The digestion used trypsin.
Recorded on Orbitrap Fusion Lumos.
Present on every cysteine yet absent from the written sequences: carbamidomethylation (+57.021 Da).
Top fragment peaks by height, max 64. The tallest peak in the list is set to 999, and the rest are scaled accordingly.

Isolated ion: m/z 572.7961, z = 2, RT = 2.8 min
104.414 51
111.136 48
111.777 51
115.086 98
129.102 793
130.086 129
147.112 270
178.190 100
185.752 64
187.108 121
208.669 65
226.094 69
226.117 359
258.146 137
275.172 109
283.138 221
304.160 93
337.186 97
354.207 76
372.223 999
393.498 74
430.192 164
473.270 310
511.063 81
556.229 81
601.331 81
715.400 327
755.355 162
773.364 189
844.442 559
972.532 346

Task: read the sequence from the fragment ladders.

Precursor neutral mass is 1143.578 Da (m/z 572.7961, charge state 2+).

y ions: C-terminus first, starting mass water plus a proton (19.018):
y1 147.112: +128.094 = K
y2 275.172: +128.060 = Q
y3 372.223: +97.051 = P
y4 473.270: +101.047 = T
y6 715.400: +242.130 = a gap (could be E + L/I, or K + N, in either order)
y7 844.442: +129.042 = E
y8 972.532: +128.090 = K
Last y ion to MH+: 172.05 = a gap (could be D + G, in either order)

b ions, from the N-terminus, starting at a proton (1.007):
b? 430.192: +429.185 = an unassigned stretch
b? 773.364: +343.172 = an unassigned stretch
Spacing between the final b ion and MH+ minus water: 353.21 = an unassigned stretch

Result: [172.05]KE[242.130]TPQK, incomplete where a mass is shown.

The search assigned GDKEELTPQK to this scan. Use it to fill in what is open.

GD weighs 172.048, for the gap of 172.05.
EL weighs 242.127, for the gap of 242.130.
Total: 1143.577 Da calculated, 1143.578 Da from the precursor.

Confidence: 0.99
Annotation: y1+ = 147.112 | y2+ = 275.172 | y3+ = 372.223 | y4+ = 473.270 | y6+ = 715.400 | y7+ = 844.442 | y8+ = 972.532 | b4+ = 430.192 | b7+ = 773.364 | y1-H2O+ = 129.102 | y1-NH3+ = 130.086 | y2-NH3+ = 258.146 | b3-H2O+ = 283.138 | b7-H2O+ = 755.355 | PQ internal = 226.117